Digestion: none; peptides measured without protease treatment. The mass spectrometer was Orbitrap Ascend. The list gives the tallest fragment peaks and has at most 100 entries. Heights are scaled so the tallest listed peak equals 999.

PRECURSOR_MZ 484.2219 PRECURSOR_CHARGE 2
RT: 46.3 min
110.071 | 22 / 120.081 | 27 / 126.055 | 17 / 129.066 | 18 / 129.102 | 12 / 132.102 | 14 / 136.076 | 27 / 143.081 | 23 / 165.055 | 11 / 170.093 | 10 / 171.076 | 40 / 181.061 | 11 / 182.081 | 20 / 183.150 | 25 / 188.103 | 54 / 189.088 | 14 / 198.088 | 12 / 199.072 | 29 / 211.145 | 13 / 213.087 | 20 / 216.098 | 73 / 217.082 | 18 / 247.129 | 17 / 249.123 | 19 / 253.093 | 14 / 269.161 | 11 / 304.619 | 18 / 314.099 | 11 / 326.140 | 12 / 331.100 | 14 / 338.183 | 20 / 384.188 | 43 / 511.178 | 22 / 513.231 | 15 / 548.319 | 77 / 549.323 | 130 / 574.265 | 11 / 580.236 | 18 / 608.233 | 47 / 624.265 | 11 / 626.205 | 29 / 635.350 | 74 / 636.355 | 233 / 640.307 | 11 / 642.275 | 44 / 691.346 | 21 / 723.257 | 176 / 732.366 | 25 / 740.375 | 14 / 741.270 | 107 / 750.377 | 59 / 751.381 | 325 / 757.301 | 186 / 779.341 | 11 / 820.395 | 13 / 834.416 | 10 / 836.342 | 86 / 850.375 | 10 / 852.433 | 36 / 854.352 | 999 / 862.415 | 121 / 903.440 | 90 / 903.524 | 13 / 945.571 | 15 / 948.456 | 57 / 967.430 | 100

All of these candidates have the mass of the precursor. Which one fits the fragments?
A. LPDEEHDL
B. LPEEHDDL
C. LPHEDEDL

LPDEEHDL, candidate A.

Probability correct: 99%
Assignments: 854.352 (y7), 757.301 (y6), 723.257 (internal-PDEEHD), 836.342 (b7), 608.233 (internal-PDEEH), 642.275 (y5), 384.188 (y3), 183.150 (a2), 110.071 (immonium H), 511.178 (internal-DEEH), 247.129 (y2), 513.231 (y4), 132.102 (y1), 211.145 (b2), 624.265 (y5-H2O)